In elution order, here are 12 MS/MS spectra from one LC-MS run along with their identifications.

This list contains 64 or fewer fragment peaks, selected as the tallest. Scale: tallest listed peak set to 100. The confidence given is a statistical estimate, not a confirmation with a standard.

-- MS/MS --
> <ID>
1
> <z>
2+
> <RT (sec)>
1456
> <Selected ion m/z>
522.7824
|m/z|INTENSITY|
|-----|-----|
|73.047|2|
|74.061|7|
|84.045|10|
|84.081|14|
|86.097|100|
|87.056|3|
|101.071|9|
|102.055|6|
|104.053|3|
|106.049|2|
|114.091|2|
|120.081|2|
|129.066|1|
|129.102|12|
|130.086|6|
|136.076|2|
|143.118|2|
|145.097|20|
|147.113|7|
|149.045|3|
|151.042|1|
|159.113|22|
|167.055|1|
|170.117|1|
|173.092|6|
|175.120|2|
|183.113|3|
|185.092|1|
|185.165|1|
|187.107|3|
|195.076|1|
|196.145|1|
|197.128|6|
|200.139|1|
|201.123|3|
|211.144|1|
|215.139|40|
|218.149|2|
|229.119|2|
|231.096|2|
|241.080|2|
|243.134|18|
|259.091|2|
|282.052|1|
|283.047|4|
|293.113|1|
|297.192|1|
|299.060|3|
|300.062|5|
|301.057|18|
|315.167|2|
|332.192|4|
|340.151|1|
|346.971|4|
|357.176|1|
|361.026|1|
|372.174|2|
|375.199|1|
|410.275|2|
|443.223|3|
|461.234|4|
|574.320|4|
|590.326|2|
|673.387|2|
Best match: IEEVIENAK
Chance of being right: 99%
Chemical formula: C45H77N11O17
Monoisotopic mass: 1043.5499 Da
Protein: ATP synthase subunit beta (atpD, A0A0B6ASD8)
Location: 459-467
Neutral mass: 1043.550 Da
Residues whose order the peaks leave open: I1-E2
Marked peaks: 147.11 (y1), 218.15 (y2), 332.19 (y3), 461.23 (y4), 574.32 (y5), 673.39 (y6), 243.13 (b2), 372.17 (b3), 129.10 (y1-H2O), 130.09 (y1-NH3), 200.14 (y2-H2O), 201.12 (y2-NH3), 315.17 (y3-NH3), 443.22 (y4-H2O), 215.14 (a2), 229.12 (int EV), 231.10 (int EE-CO), 241.08 (int EE-H2O), 259.09 (int EE), 357.18 (int IEN), 84.05 (imm(E-H2O)), 84.08 (imm(K-NH3)), 86.10 (imm(L/I)), 87.06 (imm(N)), 102.06 (imm(E))

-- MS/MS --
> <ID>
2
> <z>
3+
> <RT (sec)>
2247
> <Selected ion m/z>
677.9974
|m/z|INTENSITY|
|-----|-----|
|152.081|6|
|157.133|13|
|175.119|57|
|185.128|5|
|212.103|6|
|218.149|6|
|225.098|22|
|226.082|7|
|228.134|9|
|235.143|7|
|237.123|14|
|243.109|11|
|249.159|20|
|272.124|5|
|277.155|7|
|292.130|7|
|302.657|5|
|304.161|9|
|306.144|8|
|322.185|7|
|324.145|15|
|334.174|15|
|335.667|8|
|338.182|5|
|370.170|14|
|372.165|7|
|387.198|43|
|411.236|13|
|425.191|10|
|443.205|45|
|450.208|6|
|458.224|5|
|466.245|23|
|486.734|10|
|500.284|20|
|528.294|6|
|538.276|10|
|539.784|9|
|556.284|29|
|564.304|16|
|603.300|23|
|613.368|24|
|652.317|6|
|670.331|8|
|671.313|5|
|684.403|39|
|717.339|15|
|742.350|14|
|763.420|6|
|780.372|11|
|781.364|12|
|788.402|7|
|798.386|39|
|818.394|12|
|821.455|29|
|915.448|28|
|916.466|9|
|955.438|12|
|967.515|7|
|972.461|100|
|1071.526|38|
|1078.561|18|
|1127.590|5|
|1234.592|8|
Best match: HSFALNQYVGPTNHGAYR
Chance of being right: 99%
Chemical formula: C91H130N28O26
Monoisotopic mass: 2030.9711 Da
Protein: pyridoxal kinase (pdxK, A0A0B6AL87)
Location: 249-266
Neutral mass: 2030.970 Da
Residues whose order the peaks leave open: H1-S2, G15-A16
Marked peaks: 175.12 (y1), 338.18 (y2), 466.25 (y4), 603.30 (y5), 717.34 (y6), 818.39 (y7), 915.45 (y8), 458.22 (y8 2+), 972.46 (y9), 486.73 (y9 2+), 1071.53 (y10), 1234.59 (y11), 225.10 (b2), 372.17 (b3), 443.21 (b4), 556.28 (b5), 670.33 (b6), 335.67 (b6 2+), 798.39 (b7), 955.44 (y9-NH3), 425.19 (b4-H2O), 538.28 (b5-H2O), 652.32 (b6-H2O), 780.37 (b7-H2O), 781.36 (b7-NH3), 528.29 (a5), 157.13 (int AL-CO), 185.13 (int AL), 228.13 (int LN), 243.11 (int NQ), 292.13 (int QY), 306.14 (int SFA), 370.17 (int GPTN), 450.21 (int PTNH)

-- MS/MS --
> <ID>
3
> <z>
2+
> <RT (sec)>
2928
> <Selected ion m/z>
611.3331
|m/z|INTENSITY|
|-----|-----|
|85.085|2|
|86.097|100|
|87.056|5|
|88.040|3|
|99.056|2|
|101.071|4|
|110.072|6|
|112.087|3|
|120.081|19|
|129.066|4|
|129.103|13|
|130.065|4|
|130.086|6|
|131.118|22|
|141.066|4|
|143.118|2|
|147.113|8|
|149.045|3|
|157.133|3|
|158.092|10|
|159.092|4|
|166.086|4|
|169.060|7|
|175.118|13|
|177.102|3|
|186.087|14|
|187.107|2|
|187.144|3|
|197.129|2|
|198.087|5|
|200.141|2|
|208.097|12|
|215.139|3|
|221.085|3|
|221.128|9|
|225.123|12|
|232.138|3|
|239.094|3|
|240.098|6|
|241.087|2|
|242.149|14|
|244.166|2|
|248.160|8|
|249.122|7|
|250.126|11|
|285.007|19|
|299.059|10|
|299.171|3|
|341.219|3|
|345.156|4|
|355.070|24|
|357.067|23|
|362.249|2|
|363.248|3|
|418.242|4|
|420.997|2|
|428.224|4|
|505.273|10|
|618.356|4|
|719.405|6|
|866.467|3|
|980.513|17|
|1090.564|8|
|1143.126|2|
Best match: IQGGFTLSGSVR
Chance of being right: 99%
Chemical formula: C53H88N16O17
Monoisotopic mass: 1220.6513 Da
Protein: UDP-N-acetylglucosamine 1-carboxyvinyltransferase (murA, A0A0B6AHJ7)
Location: 6-17
Neutral mass: 1220.652 Da
Residues whose order the peaks leave open: I1-Q2, G9-V11
Marked peaks: 175.12 (y1), 418.24 (y4), 505.27 (y5), 618.36 (y6), 719.41 (y7), 866.47 (y8), 980.51 (y10), 242.15 (b2), 299.17 (b3), 158.09 (y1-NH3), 1090.56 (y11-H2O), 225.12 (b2-NH3), 186.09 (int QG), 187.11 (int SV), 187.14 (int TL-CO), 197.13 (int TL-H2O), 215.14 (int TL), 221.13 (int FT-CO), 249.12 (int FT), 86.10 (imm(L/I)), 101.07 (imm(Q)), 112.09 (imm(R-NH3)), 120.08 (imm(F))

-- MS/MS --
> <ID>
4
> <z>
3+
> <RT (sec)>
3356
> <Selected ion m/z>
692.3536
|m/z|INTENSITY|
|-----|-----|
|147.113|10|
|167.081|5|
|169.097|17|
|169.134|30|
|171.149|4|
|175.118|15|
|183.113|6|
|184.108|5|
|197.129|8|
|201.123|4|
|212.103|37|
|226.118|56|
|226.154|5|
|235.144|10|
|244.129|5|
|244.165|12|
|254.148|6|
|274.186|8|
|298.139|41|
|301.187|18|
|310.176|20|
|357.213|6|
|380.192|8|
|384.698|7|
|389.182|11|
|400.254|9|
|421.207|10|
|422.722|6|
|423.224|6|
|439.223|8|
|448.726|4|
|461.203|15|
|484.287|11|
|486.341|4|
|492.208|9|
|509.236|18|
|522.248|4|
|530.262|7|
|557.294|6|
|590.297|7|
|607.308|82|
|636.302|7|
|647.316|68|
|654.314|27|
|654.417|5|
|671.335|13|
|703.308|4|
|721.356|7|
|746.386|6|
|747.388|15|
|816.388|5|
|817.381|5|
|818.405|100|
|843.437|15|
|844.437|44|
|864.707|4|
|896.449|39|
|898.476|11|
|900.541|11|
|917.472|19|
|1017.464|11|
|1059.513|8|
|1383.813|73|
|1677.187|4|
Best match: DKIAENPQYVVPNPAEYK
Chance of being right: 99%
Chemical formula: C94H143N23O30
Monoisotopic mass: 2074.0371 Da
Protein: tRNA (guanine-N(7)-)-methyltransferase (trmB, A0A0B6AAD4)
Location: 11-28
Neutral mass: 2074.039 Da
Residues whose order the peaks leave open: D1-K2, A4-E5, P14-A15
Marked peaks: 147.11 (y1), 310.18 (y2), 439.22 (y3), 607.31 (y5), 721.36 (y6), 818.41 (y7), 917.47 (y8), 244.13 (b2), 357.21 (b3), 557.29 (b5), 671.34 (b6), 384.70 (b7 2+), 896.45 (b8), 448.73 (b8 2+), 1059.51 (b9), 530.26 (b9 2+), 421.21 (y3-H2O), 226.12 (b2-H2O), 654.31 (b6-NH3), 169.10 (int PA), 169.13 (int VP-CO), 184.11 (int NP-CO), 197.13 (int VP), 212.10 (int NP), 298.14 (int PAE), 380.19 (int PNPA), 389.18 (int PQY), 461.20 (int PAEY), 509.24 (int PNPAE)
Looks chimeric with: ISVHSEYAEVDPVGSCVGPK/3 at m/z 691.67, with 201.12 (b2), 244.17 (y2), 301.19 (y3), 400.25 (y4), 590.30 (y6), 647.32 (y7), 746.39 (y8), 816.39 (b7), 843.44 (y9)

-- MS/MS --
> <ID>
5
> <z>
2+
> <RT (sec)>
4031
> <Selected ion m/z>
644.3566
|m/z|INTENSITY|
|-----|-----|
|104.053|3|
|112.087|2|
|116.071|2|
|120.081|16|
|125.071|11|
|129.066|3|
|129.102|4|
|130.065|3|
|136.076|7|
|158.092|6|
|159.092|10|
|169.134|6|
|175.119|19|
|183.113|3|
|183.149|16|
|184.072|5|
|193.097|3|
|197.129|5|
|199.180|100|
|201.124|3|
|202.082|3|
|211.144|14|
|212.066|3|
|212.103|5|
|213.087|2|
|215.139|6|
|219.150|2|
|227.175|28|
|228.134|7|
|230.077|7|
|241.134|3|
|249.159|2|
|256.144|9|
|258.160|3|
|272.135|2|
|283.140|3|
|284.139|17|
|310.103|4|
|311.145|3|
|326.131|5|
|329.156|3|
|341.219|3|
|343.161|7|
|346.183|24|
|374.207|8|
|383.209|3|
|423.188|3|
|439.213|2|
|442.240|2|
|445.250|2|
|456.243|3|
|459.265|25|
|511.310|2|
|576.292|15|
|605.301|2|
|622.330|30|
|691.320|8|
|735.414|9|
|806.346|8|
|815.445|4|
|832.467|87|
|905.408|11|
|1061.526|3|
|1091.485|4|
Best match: LLNDPLYIGNR
Chance of being right: 99%
Chemical formula: C58H94N16O17
Monoisotopic mass: 1286.6983 Da
Protein: malate dehydrogenase (oxaloacetate-decarboxylating) (BG04_4361, A0A0B6AWL7)
Location: 207-217
Neutral mass: 1286.699 Da
Residues whose order the peaks leave open: G9-N10
Marked peaks: 175.12 (y1), 346.18 (y3), 459.27 (y4), 622.33 (y5), 735.41 (y6), 832.47 (y7), 227.18 (b2), 341.22 (b3), 456.24 (b4), 158.09 (y1-NH3), 272.14 (y2-NH3), 329.16 (y3-NH3), 442.24 (y4-NH3), 605.30 (y5-NH3), 815.45 (y7-NH3), 439.21 (b4-NH3), 199.18 (a2), 183.15 (int PL-CO), 202.08 (int ND-CO), 211.14 (int PL), 213.09 (int DP), 228.13 (int LN), 230.08 (int ND), 343.16 (int LND), 374.21 (int PLY), 112.09 (imm(R-NH3)), 136.08 (imm(Y))
Looks chimeric with: VPWVDDMGNVR/2 at m/z 644.31, with 197.13 (b2), 383.21 (b3), 445.25 (y4), 576.29 (y5), 691.32 (y6), 806.35 (y7), 905.41 (y8)

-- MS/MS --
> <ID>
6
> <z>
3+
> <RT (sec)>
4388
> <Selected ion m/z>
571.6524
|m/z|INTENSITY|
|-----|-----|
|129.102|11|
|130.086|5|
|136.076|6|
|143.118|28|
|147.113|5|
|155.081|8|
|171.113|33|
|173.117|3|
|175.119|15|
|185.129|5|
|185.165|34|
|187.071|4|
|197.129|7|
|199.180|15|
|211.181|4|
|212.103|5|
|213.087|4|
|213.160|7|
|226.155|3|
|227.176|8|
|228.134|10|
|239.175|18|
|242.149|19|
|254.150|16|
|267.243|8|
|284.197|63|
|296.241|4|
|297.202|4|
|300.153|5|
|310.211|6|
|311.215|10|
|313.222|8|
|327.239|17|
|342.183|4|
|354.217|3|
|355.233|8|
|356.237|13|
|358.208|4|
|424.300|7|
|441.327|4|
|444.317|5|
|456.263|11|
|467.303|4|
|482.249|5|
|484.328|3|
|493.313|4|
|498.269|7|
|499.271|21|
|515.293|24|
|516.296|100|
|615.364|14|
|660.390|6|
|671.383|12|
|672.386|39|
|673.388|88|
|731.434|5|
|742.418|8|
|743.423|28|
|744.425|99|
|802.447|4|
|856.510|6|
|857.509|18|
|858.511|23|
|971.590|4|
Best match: LVGELPNGTTATDLALK
Chance of being right: 90%
Chemical formula: C75H129N19O26
Monoisotopic mass: 1711.9356 Da
Protein: Aconitate hydratase (acnA, A0A0B6AKJ4)
Location: 255-271
Neutral mass: 1711.935 Da
Residues whose order the peaks leave open: L1-V2, G3-T10, T12-D13, L14-L16
Marked peaks: 147.11 (y1), 444.32 (y4), 660.39 (y6), 731.43 (y7), 213.16 (b2), 129.10 (y1-H2O), 130.09 (y1-NH3), 313.22 (y3-H2O), 185.17 (a2)

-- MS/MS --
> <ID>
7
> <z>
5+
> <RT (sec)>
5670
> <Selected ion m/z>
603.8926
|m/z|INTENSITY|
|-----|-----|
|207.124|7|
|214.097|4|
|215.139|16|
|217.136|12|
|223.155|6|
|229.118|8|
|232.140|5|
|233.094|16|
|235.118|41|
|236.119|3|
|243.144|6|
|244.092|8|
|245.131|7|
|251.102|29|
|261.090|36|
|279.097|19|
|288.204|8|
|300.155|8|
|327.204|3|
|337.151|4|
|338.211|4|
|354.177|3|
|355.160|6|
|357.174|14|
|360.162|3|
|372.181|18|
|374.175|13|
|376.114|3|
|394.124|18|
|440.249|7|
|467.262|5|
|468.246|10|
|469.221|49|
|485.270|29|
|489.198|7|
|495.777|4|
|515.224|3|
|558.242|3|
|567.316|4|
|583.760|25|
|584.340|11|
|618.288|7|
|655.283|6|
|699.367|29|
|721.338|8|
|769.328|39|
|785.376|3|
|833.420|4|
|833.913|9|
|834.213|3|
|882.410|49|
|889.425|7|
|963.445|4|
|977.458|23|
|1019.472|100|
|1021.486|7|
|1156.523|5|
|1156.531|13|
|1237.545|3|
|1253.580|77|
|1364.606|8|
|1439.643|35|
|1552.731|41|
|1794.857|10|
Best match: KNEIVDYDIMEILGEPHHINADMYR
Chance of being right: 99%
Chemical formula: C132H203N35O42S2
Monoisotopic mass: 3014.4266 Da
Protein: ATP-dependent 6-phosphofructokinase (pfkA, A0A0B6AL25)
Location: 288-312
Neutral mass: 3014.427 Da
Residues whose order the peaks leave open: K1-N2, E3-I4, Y7-D8, G14-E15, A21-D22, M23-R25
Marked peaks: 469.22 (y3), 235.12 (y3 2+), 655.28 (y5), 769.33 (y6), 882.41 (y7), 1019.47 (y8), 1156.53 (y9), 1253.58 (y10), 1439.64 (y12), 1552.73 (y13), 833.42 (y14 2+), 1794.86 (y15), 963.45 (y16 2+), 243.14 (b2), 485.27 (b4), 584.34 (b5), 699.37 (b6), 977.46 (b8), 618.29 (y10-H2O 2+), 1364.61 (y11-H2O), 889.43 (y15-NH3 2+), 354.18 (b3-H2O), 355.16 (b3-NH3), 467.26 (b4-H2O), 468.25 (b4-NH3), 567.32 (b5-NH3), 217.14 (int IM-CO), 229.12 (int DI), 233.09 (int ME-CO), 244.09 (int NE), 245.13 (int IM), 251.10 (int DY-CO), 261.09 (int ME), 279.10 (int DY), 300.16 (int LGE), 357.17 (int NEI), 374.18 (int IME), 394.12 (int DYD), 489.20 (int DIME)

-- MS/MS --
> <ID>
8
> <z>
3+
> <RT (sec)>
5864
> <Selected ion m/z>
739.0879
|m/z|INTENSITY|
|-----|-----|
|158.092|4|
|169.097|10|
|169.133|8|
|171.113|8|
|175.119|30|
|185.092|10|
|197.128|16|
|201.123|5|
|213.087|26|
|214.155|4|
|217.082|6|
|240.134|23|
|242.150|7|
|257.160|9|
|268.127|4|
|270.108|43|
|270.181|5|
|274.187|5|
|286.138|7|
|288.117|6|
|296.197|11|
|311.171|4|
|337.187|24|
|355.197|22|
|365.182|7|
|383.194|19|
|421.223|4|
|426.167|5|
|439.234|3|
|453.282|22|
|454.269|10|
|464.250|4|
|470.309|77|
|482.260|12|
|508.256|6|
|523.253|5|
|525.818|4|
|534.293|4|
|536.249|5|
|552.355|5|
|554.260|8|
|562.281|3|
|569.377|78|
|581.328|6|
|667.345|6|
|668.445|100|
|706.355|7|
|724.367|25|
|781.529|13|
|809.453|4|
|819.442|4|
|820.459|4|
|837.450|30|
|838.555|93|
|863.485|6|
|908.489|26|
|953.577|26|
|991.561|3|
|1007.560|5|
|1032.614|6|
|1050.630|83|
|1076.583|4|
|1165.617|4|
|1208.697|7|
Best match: KFYDIGIAVSAPDGLVVPVVR
Chance of being right: 99%
Chemical formula: C104H167N25O28
Monoisotopic mass: 2214.2412 Da
Protein: Dihydrolipoyllysine-residue succinyltransferase component of 2-oxoglutarate dehydrogenase complex (sucB, A0A0B6AH74)
Location: 290-310
Neutral mass: 2214.242 Da
Residues whose order the peaks leave open: K1-Y3, S10-A11, P18-V19
Marked peaks: 175.12 (y1), 274.19 (y2), 470.31 (y4), 569.38 (y5), 668.45 (y6), 781.53 (y7), 838.56 (y8), 953.58 (y9), 1050.63 (y10), 525.82 (y10 2+), 1208.70 (y12), 439.23 (b3), 554.26 (b4), 667.35 (b5), 724.37 (b6), 837.45 (b7), 908.49 (b8), 1007.56 (b9), 1165.62 (b11), 158.09 (y1-NH3), 257.16 (y2-NH3), 453.28 (y4-NH3), 552.36 (y5-NH3), 1032.61 (y10-H2O), 421.22 (b3-H2O), 536.25 (b4-H2O), 706.36 (b6-H2O), 819.44 (b7-H2O), 1076.58 (b10-H2O), 809.45 (a7), 169.10 (int AP), 169.13 (int VP-CO), 171.11 (int IG), 185.09 (int PD-CO), 197.13 (int VP), 213.09 (int PD), 242.15 (int GIA), 270.11 (int PDG), 270.18 (int GLV), 286.14 (int DIG), 296.20 (int VVP), 355.20 (int VSAP), 383.19 (int PDGL), 426.17 (int FYD), 482.26 (int PDGLV), 581.33 (int PDGLVV)

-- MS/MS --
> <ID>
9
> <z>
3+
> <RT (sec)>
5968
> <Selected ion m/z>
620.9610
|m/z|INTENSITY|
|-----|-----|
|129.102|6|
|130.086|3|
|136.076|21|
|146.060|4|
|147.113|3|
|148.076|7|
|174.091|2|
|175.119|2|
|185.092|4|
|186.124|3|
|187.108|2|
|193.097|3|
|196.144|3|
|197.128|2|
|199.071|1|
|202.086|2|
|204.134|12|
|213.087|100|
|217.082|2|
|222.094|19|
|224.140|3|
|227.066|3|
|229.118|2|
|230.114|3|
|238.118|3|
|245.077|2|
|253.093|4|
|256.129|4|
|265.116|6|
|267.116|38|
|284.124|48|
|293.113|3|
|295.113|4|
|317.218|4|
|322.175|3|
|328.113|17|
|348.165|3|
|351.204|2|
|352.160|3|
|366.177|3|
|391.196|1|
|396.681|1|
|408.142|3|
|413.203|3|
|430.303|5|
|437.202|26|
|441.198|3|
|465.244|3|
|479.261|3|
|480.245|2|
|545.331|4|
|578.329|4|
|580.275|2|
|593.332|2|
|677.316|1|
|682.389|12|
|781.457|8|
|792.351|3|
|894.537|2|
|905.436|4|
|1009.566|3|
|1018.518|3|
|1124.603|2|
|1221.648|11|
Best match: MYEDTPDDIVHDLLGK
Chance of being right: 99%
Chemical formula: C81H125N19O29S
Monoisotopic mass: 1859.8611 Da
Protein: Insulinase family protein (BG04_1060, A0A0B6ABT3)
Location: 129-144
Neutral mass: 1859.861 Da
Residues whose order the peaks leave open: M1-Y2, E3-T5
Marked peaks: 147.11 (y1), 204.13 (y2), 317.22 (y3), 430.30 (y4), 545.33 (y5), 682.39 (y6), 781.46 (y7), 894.54 (y8), 1009.57 (y9), 1124.60 (y10), 1221.65 (y11), 295.11 (b2), 129.10 (y1-H2O), 130.09 (y1-NH3), 186.12 (y2-H2O), 187.11 (y2-NH3), 267.12 (a2), 328.11 (int PDD), 352.16 (int VHD), 366.18 (int HDL), 408.14 (int YED), 441.20 (int PDDI), 465.24 (int DIVH), 479.26 (int HDLL), 136.08 (imm(Y))

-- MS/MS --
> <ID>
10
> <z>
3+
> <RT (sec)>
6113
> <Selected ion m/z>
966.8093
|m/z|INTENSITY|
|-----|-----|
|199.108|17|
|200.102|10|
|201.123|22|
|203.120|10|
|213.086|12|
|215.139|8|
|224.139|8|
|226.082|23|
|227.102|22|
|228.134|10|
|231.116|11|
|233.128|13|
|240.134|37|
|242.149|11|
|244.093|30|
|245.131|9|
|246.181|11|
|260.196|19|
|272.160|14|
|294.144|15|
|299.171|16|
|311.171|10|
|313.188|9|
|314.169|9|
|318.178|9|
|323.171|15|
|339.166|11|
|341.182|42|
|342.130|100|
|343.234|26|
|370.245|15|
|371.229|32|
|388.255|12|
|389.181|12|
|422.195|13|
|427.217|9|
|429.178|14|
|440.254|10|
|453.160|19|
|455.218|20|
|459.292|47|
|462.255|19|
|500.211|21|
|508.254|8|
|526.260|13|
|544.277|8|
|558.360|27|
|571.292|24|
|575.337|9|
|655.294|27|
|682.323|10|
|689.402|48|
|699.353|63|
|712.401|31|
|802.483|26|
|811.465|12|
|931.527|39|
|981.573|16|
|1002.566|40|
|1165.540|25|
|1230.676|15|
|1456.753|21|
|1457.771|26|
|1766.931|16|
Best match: ENLTDGNPDKVMQPEDLAEIMVAQLK
Chance of being right: 90%
Chemical formula: C123H204N32O44S2
Monoisotopic mass: 2897.4151 Da
Protein: glucose 1-dehydrogenase [NAD(P)(+)] (BG04_3568, A0A0B6AQ34)
Location: 197-222
Neutral mass: 2897.406 Da
Residues whose order the peaks leave open: E1-N2, L3-E15, D16-L17, L25-K26
Marked peaks: 260.20 (y2), 388.26 (y3), 459.29 (y4), 558.36 (y5), 689.40 (y6), 802.48 (y7), 931.53 (y8), 1002.57 (y9), 1230.68 (y11), 244.09 (b2), 370.25 (y3-H2O), 371.23 (y3-NH3), 226.08 (b2-H2O), 339.17 (b3-H2O), 1165.54 (b11-H2O), 299.17 (int VAQ), 313.19 (int AQL), 314.17 (int LAE), 341.18 (int PDK), 342.13 (int PED), 571.29 (int PDKVM), 655.29 (int PEDLAE), 699.35 (int PDKVMQ)

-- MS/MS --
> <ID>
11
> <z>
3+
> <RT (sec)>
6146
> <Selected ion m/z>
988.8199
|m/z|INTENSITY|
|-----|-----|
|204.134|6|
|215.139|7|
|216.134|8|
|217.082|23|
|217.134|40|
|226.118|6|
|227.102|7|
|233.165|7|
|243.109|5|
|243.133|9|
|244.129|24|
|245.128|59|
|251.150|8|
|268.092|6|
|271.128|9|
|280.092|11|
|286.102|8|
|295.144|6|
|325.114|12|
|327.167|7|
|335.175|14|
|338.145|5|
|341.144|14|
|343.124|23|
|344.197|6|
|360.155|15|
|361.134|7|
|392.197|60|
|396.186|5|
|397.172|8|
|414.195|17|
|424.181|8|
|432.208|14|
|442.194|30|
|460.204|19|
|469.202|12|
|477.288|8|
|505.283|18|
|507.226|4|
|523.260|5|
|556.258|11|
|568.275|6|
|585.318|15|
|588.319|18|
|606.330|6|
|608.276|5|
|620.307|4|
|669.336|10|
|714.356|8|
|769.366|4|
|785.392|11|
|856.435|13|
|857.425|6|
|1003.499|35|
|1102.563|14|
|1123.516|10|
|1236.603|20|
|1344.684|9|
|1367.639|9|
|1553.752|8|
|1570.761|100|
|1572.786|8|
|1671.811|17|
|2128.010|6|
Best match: SESGVITDPFFLTPENQVFAAEHLMGK
Chance of being right: 99%
Chemical formula: C134H202N32O42S
Monoisotopic mass: 2963.4375 Da
Protein: Inosine-5'-monophosphate dehydrogenase (guaB, A0A0B6AHX8)
Location: 91-117
Neutral mass: 2963.438 Da
Residues whose order the peaks leave open: S1-E2, S3-G4, I6-L12, P14-E15, N16-Q17, H23-L24, G26-K27
Marked peaks: 204.13 (y2), 335.18 (y3), 585.32 (y5), 714.36 (y6), 785.39 (y7), 856.44 (y8), 1003.50 (y9), 1102.56 (y10), 1344.68 (y12), 1570.76 (y14), 1671.81 (y15), 217.08 (b2), 361.13 (b4), 460.20 (b5), 1553.75 (y14-NH3), 286.10 (b3-H2O), 343.12 (b4-H2O), 442.19 (b5-H2O), 432.21 (a5), 226.12 (int SGV-H2O), 244.13 (int SGV), 338.15 (int AEH), 341.14 (int PEN), 360.16 (int DPF), 392.20 (int PFF), 469.20 (int PENQ), 505.28 (int PFFL), 507.23 (int DPFF), 568.28 (int PENQV), 606.33 (int PFFLT)

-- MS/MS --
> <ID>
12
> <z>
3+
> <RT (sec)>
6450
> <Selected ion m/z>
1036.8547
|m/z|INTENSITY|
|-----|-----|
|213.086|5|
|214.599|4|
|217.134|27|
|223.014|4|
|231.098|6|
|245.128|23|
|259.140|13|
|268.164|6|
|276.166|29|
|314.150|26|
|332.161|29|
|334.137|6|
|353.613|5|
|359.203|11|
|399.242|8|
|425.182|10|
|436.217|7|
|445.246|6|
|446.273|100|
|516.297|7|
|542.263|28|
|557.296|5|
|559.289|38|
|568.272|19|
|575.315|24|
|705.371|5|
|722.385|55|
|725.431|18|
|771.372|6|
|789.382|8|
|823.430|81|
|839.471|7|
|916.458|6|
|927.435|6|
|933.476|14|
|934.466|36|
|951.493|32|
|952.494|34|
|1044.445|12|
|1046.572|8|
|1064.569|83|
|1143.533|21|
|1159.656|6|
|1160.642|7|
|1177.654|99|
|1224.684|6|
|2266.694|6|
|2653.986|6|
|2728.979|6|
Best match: TEPFSLNPGLANDSTSSNVLLQTFEGLTR
Chance of being right: 90%
Chemical formula: C135H214N36O48
Monoisotopic mass: 3107.5411 Da
Protein: Oligopeptide-binding protein oppA (oppA, A0A0B6AJB9)
Location: 53-81
Neutral mass: 3107.542 Da
Residues whose order the peaks leave open: T1-E2, P3-N7, P8-N12, D13-V19, G26-L27, T28-R29
Marked peaks: 276.17 (y2), 446.27 (y4), 575.32 (y5), 722.39 (y6), 823.43 (y7), 951.49 (y8), 1064.57 (y9), 1177.65 (y10), 934.47 (y17 2+), 231.10 (b2), 789.38 (b7), 259.14 (y2-NH3), 933.48 (y8-H2O), 1046.57 (y9-H2O), 1159.66 (y10-H2O), 1160.64 (y10-NH3), 213.09 (b2-H2O), 771.37 (b7-H2O), 217.13 (int PF-CO), 245.13 (int PF), 268.16 (int PGL), 314.15 (int PFS-H2O), 332.16 (int PFS), 334.14 (int FEG), 445.25 (int PFSL), 559.29 (int PFSLN), 568.27 (int PGLAND), 952.49 (y8 13C)

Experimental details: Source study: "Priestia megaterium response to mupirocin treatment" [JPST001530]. The sample comes from Priestia megaterium NBRC 15308 = ATCC 14581. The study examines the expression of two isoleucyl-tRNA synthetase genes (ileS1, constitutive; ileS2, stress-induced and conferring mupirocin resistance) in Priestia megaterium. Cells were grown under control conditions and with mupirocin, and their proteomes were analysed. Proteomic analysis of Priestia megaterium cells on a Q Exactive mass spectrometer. The sample: strain: NBRC 15308 (ATCC 14581). Proteins were subjected to digestion with trypsin. The instrument in this experiment was Q Exactive.